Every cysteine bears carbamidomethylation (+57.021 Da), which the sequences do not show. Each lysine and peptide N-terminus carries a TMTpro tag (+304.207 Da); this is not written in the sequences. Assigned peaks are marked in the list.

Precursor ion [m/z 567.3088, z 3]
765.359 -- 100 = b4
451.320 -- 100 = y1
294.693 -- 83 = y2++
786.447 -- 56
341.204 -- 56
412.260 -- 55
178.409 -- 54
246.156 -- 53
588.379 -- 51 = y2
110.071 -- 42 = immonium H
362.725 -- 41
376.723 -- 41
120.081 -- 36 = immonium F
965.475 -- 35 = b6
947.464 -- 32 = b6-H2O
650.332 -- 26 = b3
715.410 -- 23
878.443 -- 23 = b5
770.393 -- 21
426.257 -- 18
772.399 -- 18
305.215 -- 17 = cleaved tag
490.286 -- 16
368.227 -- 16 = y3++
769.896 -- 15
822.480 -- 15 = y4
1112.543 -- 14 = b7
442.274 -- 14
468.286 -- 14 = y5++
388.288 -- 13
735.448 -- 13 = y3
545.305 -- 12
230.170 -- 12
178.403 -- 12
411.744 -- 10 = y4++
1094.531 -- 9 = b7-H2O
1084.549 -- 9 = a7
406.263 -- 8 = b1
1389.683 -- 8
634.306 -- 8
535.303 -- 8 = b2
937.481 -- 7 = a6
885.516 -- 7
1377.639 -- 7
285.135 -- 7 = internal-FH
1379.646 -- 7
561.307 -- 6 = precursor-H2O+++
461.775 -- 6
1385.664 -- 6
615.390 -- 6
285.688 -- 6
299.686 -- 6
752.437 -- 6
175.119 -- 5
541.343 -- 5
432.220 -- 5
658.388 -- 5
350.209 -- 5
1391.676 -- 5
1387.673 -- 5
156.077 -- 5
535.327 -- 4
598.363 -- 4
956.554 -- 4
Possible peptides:
1. TEDDLSFHK - confident, 99%
Mass error: -1.7 ppm; Share of listed intensity explained: 51%; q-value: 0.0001; Precursor neutral mass: 1698.905 Da; Order not fixed by the main ion series: none

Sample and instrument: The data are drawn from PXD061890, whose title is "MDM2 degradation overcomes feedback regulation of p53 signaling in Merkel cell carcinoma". The origin of the sample is Homo sapiens. Digestion of the proteins employed trypsin. Note that the data were acquired on Orbitrap Fusion Lumos with HCD fragmentation.